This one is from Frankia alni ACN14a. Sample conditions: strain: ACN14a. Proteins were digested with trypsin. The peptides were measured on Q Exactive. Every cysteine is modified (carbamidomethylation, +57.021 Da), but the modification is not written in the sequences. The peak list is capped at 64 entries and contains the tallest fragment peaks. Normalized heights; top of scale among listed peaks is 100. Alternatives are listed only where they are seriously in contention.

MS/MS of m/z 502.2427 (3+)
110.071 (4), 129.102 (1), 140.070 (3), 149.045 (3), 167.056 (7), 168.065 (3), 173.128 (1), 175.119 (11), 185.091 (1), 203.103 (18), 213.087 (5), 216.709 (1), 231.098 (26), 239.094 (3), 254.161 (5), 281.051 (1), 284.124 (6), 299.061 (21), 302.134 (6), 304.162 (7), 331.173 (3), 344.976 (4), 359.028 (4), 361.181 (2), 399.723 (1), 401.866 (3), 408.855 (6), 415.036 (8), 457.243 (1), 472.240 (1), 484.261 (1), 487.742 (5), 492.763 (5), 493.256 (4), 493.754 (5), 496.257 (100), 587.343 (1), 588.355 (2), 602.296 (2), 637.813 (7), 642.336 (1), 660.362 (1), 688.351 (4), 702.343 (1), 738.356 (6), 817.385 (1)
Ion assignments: 175.12 y1; 304.16 y2; 738.36 y6; 496.26 y8^2+; 602.30 y10^2+; 401.87 y10^3+; 637.81 y11^2+; 702.34 y12^2+; 231.10 b2; 302.13 b3; 487.74 y8-NH3^2+; 213.09 b2-H2O; 284.12 b3-H2O; 203.10 a2; 254.16 internal PR; 688.35 internal PRPAHE; 110.07 imm(H)
Rank 1: TEAPDPRPAHEER (99%)
Elemental formula: C62H97N21O23; Calculated monoisotopic mass: 1503.7066 Da; Matched intensity: 68%; Backbone bonds with an ion: 7 of 12; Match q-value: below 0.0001; Organism: Frankia alni; Order not fixed by the main ion series: P4-D5, P6-R7, P8-E11